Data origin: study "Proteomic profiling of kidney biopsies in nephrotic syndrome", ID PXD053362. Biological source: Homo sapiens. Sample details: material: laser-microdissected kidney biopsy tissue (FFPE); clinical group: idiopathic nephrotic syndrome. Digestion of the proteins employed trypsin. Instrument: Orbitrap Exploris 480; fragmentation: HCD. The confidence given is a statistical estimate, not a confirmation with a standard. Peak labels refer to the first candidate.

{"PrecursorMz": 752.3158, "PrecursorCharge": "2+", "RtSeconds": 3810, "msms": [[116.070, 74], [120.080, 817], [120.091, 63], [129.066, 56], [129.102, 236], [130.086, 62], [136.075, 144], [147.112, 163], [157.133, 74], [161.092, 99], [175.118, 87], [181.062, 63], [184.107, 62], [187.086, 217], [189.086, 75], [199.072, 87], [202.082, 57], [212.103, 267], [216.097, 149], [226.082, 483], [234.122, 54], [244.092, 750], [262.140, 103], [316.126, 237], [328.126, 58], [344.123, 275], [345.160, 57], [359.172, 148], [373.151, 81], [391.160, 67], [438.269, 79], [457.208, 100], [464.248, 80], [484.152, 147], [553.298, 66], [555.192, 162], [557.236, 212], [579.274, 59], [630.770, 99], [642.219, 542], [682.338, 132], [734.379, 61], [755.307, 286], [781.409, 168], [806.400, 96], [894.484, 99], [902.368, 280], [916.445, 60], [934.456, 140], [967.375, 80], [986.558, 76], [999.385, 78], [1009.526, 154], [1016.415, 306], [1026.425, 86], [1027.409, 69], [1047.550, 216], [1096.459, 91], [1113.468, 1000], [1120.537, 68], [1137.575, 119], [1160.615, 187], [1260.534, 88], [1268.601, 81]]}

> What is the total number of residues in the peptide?
It has 12 residues.

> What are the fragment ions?
F immonium at 120.080; y1-18 at 129.102; y1-17 at 130.086; y1 at 147.112; internal-PN-28 at 184.107; internal-PN at 212.103; a2 at 216.097; b2-18 at 226.082; b2 at 244.092; y2 at 262.140; internal-NFP at 359.172; b3-18 at 373.151; b3 at 391.160; y3 at 484.152; y4 at 555.192; y9^2 at 557.236; y10^2 at 630.770; y5 at 642.219; y6 at 755.307; y7 at 902.368; y8-17 at 999.385; y8 at 1016.415; y9 at 1113.468; y10 at 1260.534

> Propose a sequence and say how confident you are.
#1 ENFPNFLSAC[+119.0041]DK: highly likely

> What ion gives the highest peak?
The m/z 1113.468 peak is y9, meaning the last 9 residues (PNFLSACDK), charge 1+.

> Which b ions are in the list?
b2 and b3.

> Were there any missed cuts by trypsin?
No.

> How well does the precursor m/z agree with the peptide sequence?
0.0 ppm, based on a calculated m/z of 752.3158.